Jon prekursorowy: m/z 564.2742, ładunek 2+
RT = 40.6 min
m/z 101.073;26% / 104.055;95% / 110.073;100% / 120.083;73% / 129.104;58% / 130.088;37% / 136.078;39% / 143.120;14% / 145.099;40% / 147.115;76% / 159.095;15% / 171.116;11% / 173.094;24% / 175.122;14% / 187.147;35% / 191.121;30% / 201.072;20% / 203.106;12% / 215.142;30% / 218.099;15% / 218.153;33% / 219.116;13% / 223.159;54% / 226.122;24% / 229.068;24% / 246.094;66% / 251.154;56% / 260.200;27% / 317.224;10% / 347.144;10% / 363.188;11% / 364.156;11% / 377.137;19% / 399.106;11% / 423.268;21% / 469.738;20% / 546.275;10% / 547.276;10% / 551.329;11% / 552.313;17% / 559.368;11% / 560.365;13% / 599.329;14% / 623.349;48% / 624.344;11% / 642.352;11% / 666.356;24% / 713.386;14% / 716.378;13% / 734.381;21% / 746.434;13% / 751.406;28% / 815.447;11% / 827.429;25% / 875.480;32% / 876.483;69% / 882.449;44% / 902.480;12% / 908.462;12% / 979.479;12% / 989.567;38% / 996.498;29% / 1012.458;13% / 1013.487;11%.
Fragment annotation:
147.115,y1 +K
260.200,y2 +L
423.268,y3 +Y
552.313,y4 +E
623.349,y5 +A
751.406,y6 +Q
882.449,y7 +M
996.498,y8 +N
246.094,b2 +MN
377.137,b3 +M
129.104,y1-H2O
130.088,y1-NH3
734.381,y6-NH3
979.479,y8-NH3
229.068,b2-NH3
218.099,a2
364.156,internal AEY
101.073,imm(Q)
104.055,imm(M)
136.078,imm(Y)
Matches:
  MNMQAEYLK [firm, 99%]
Mods: none
Elemental formula: C48H78N12O15S2
Mass error: +16.6 ppm
Matched intensity: 41%
Bonds covered: 8 of 8
Protein: DNA polymerase III clamp loader delta' subunit (holB, A0A2X0Q3U7)
Protein positions: 1-9
Observed mass: 1126.534 Da

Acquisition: Sample conditions: material: bacterial cells; medium: meat simulation medium; time: exponential growth phase. Protease for the digest: trypsin. Measured on Q Exactive HF-X (HCD).